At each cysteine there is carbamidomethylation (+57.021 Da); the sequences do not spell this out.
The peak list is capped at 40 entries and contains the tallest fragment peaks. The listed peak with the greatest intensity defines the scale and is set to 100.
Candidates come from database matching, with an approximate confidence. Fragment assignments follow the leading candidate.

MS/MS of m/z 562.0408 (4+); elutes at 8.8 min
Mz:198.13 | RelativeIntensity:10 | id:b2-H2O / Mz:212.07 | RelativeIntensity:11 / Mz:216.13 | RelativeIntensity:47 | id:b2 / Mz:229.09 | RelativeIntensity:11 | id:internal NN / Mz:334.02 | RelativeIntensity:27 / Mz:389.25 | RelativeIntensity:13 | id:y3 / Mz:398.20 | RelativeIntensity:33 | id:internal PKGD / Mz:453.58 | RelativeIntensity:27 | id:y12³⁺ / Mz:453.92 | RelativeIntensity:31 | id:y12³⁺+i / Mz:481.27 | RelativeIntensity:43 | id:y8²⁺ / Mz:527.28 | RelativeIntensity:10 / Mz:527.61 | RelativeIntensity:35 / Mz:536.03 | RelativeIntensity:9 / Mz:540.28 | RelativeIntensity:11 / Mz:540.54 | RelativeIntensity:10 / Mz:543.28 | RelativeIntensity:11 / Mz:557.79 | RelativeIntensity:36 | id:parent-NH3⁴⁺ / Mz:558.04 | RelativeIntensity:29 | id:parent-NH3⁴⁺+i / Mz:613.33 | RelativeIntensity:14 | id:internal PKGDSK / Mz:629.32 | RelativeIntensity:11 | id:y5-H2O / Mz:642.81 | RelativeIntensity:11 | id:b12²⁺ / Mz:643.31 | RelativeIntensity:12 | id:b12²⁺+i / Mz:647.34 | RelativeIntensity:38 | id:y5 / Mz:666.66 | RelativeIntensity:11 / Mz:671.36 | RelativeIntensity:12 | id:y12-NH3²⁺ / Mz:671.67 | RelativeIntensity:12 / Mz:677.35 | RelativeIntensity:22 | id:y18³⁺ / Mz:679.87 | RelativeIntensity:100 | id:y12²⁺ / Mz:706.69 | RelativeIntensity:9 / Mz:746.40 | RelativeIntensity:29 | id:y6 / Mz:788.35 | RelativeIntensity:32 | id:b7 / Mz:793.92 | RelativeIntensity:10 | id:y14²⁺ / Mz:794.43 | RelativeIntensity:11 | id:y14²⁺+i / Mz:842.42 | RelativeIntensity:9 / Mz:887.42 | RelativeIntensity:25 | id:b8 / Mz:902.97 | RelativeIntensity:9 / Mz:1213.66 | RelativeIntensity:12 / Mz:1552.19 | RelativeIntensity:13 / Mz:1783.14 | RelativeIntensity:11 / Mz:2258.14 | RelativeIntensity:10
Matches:
  SKNNSQEVPKGDSKVEENKK (confidence 0.90)
Elemental formula: C92H157N29O36 | Theoretical neutral mass: 2244.1346 Da | Precursor error: -0.2 ppm | Protein match: RE1-silencing transcription factor (REST, Q13127) | Residues: 551-570 | Neutral mass: 2244.134 Da | Residues the ladder does not order: S1-K2, N3-Q6, P9-D12, S13-K14, N18-K20

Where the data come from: The sample material stems from Homo sapiens. Experimental condition: treatment: SP1 motif DNA; method: label-free; reduction/alkylation: DTT and iodoacetamide. The proteins had been digested by trypsin. The data were collected using HCD fragmentation.